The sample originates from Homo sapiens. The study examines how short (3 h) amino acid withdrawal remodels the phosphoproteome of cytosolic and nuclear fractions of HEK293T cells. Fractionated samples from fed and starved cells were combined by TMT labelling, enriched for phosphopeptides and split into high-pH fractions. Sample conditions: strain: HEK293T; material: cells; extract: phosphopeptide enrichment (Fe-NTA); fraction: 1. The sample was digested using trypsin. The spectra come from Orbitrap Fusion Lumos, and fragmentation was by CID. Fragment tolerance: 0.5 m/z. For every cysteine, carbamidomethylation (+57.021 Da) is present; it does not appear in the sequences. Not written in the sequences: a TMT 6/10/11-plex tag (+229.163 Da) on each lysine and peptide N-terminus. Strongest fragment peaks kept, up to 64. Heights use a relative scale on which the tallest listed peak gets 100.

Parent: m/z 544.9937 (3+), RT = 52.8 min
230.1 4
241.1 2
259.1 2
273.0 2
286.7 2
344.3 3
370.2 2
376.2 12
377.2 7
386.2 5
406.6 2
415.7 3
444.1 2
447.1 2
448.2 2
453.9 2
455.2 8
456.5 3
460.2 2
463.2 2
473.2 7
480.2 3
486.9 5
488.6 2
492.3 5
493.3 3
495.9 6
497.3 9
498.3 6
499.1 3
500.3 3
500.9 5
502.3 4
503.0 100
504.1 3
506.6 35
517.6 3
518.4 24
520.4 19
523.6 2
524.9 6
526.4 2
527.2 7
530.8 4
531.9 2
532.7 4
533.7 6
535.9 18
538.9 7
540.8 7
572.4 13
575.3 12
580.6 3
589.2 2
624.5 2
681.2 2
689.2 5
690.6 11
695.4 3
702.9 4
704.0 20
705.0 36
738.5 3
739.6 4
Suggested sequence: RS[Phospho]PAGLLRPK
Certainty: 98%
Mods: phosphorylation on S2; Formula: C64[13C]8H128N19[15N]2O19P; Intensity explained: 28%; Backbone bonds with an ion: 4 of 9; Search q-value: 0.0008; From protein: Trinucleotide repeat-containing gene 18 protein (TNRC18, O15417); Location: 1924-1933; Organism: Homo sapiens; Residues whose order the peaks leave open: S2-L7
Annotation: [(376.2, "y1"), (386.2, "b1"), (453.9, "b7-H3PO4++"), (473.2, "y2"), (503.0, "b7++"), (575.3, "y9-H3PO4++")]